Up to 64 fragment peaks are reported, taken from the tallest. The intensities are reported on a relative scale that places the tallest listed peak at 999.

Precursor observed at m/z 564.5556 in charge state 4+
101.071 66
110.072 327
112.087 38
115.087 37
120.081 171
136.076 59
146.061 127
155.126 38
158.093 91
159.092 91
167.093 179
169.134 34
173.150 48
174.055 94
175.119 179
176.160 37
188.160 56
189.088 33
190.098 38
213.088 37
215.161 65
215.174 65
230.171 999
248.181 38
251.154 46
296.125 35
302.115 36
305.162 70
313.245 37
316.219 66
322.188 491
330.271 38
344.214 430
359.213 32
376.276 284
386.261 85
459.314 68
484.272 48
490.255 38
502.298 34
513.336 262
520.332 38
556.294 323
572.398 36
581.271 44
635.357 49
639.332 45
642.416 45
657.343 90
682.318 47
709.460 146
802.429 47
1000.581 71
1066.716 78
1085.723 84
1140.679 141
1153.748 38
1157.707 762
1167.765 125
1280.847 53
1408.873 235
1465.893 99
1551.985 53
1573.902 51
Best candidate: [TMT6plex]-RDLAK[TMT6plex]DITSDTSGDFR (high, 90%)
Mods: a TMT 6/10/11-plex tag on the N-terminus and a TMT 6/10/11-plex tag on K5
Molecular formula: C90[13C]8H161N25[15N]2O33
Calculated monoisotopic mass: 2254.1959 Da
Precursor mass error: -1.2 ppm
Bond coverage: 6 of 15
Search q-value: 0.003
Protein: Annexin A1 (ANXA1, P04083)
Protein positions: 162-177
Organism: Homo sapiens
Order not fixed by the main ion series: R1-D2, L3-D6, I7-D10, S12-D14
Annotation: 175.119: y1, 322.188: y2, 581.271: y5, 682.318: y6, 251.154: b2²⁺, 1157.707: b6, 1573.902: b10, 158.093: y1-NH3, 305.162: y2-NH3, 484.272: b2-NH3, 1140.679: b6-NH3, 112.087: imm(R-NH3), 120.081: imm(F), 230.171: whole tag

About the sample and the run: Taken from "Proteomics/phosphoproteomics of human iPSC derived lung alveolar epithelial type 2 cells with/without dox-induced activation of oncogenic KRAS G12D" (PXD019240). The origin of the sample is Homo sapiens. Conditions of this sample: strain: iPSC line with NKX2-1 GFP and SFTPC tdTomato reporters; material: iPSC-derived alveolar epithelial type 2 cells; genotype: doxycycline-inducible KRAS G12D in AAVS1; extract: whole proteome; tmt mix: doxycycline vs vehicle. The enzyme used for digestion was trypsin. Acquisition was done on Q Exactive HF-X. Processing: isotope clusters collapsed and converted to charge 1; other peaks left as measured.